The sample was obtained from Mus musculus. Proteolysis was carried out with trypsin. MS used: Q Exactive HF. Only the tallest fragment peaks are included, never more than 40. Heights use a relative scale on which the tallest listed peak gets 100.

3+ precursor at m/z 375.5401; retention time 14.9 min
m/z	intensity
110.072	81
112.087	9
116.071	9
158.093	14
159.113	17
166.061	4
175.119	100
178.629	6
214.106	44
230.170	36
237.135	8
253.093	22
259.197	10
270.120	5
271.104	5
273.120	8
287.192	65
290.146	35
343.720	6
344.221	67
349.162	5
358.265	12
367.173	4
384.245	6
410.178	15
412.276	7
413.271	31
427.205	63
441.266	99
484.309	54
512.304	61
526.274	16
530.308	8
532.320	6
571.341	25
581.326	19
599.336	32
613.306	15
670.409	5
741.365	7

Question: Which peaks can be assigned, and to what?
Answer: y1 175.119 | b3 441.266 | imm(H) 110.072 | b1 287.192 | y3 427.205 | b4 512.304 | a4 484.309 | y3^2+ 214.106 | cleaved tag 230.170 | y2 290.146 | b5 599.336 | a3 413.271 | a5 571.341 | internal-HD 253.093 | b5-18 581.326 | y4 526.274 | y5 613.306 | y3-17 410.178 | y1-17 158.093 | a1 259.197 | imm(R-17) 112.087 | y2-17 273.120 | internal-VH 237.135 | y7 741.365 | b2 384.245

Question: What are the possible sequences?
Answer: [TMT6plex]-GPGASVHDR (confidence 0.99)

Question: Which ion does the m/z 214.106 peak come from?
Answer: What appears at m/z 214.106 is y3^2+, namely the last 3 residues (HDR), charge 2+.

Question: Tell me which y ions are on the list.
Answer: y1, y2, y3, y4, y5 and y7.